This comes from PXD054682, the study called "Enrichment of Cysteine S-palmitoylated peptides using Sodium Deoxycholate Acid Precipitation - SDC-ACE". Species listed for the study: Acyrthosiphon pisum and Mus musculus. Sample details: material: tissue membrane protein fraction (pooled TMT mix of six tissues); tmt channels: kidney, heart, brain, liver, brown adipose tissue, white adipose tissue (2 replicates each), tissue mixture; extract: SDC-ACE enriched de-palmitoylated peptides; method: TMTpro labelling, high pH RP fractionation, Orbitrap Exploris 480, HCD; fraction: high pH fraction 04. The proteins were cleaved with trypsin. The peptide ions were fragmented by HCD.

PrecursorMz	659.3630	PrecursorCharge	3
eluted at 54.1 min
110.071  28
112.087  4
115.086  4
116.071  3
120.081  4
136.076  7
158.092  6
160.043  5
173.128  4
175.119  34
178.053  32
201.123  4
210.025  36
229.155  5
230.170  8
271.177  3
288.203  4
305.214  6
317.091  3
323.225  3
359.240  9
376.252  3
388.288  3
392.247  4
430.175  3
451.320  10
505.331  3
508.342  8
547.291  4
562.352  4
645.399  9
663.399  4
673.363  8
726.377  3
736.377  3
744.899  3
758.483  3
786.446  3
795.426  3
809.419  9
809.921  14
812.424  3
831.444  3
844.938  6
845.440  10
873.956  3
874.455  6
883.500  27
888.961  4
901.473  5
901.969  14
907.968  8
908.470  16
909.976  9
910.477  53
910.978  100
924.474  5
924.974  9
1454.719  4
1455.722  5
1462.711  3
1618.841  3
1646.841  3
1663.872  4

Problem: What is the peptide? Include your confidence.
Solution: {"(tmtpro)-SIGTC(cam)NRPLGAGEALR": "99%"}

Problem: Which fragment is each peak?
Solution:
175.119,y1+
288.203,y2+
359.240,y3+
673.363,y7+
786.446,y8+
883.500,y9+
736.377,y14++
392.247,b1+
505.331,b2+
562.352,b3+
663.399,b4+
547.291,b7++
744.899,b12++
809.419,b13++
844.938,b14++
901.473,b15++
158.092,y1-NH3+
271.177,y2-NH3+
1454.719,y14-NH3+
112.087,imm(R-NH3)
305.214,cleaved tag
809.921,b13++ isotope
845.440,b14++ isotope
1455.722,y14-NH3+ isotope

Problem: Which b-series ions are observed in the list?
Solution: b1, b2, b3, b4, b7, b12, b13, b14 and b15.

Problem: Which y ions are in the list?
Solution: y1, y2, y3, y7, y8, y9 and y14.